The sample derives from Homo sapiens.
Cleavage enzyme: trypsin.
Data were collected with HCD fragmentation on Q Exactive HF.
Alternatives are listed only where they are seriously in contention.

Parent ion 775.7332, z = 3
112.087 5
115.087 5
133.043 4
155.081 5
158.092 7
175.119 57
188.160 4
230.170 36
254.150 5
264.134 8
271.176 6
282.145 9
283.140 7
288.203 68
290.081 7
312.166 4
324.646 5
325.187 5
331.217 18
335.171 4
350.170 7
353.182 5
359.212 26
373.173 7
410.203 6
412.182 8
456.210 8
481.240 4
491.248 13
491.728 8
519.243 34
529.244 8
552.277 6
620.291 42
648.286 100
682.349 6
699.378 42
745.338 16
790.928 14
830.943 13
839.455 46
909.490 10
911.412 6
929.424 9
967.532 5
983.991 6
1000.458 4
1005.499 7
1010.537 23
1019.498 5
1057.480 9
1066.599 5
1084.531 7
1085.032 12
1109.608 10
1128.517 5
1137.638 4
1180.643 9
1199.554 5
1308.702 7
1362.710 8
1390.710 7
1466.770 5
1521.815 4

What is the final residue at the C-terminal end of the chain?
Arginine [R].

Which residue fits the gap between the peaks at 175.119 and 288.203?
Difference 113.084, in line with leucine or isoleucine (L/I) (residue mass 113.084).

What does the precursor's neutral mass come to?
Neutral mass = 3 × (m/z − 1.00728) = 2324.178 Da.

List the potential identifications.
(+229.16)-EC(+57.02)EPPSAGAAVTARPGQEIR
Posterior probability: 0.99

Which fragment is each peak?
mz,ion
112.087,R-NH3 immonium
133.043,C(cam) immonium
155.081,internal-PG
158.092,y1-NH3
175.119,y1
230.170,intact tag
264.134,internal-PPS-H2O
271.176,y2-NH3
282.145,internal-PPS
283.140,internal-PGQ
288.203,y2
290.081,internal-C(+57.02)E
331.217,a1
353.182,internal-PPSA
359.212,b1
410.203,internal-PPSAG
412.182,internal-PGQE
481.240,internal-PPSAGA
491.248,a2
519.243,b2
620.291,a3
648.286,b3
682.349,y6-NH3
699.378,y6
745.338,b4
790.928,y16 2+
830.943,y17-NH3 2+
839.455,y17 2+
909.490,y8-NH3
911.412,b6-H2O
929.424,b6
983.991,y19 2+
1000.458,b7
1010.537,y9-NH3
1019.498,b18 2+
1057.480,b8
1109.608,y10-NH3
1128.517,b9
1180.643,y11-NH3
1199.554,b10
1308.702,y13-NH3
1466.770,y15-NH3

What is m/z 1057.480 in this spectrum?
Ion b8 is the peak at m/z 1057.480: the first 8 residues (ECEPPSAG), charge 1+.

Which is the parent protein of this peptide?
Endoplasmic reticulum junction formation protein lunapark (LNPK, Q9C0E8), residues 148 to 167.

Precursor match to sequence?
Computed m/z 775.7321, giving +1.4 ppm error.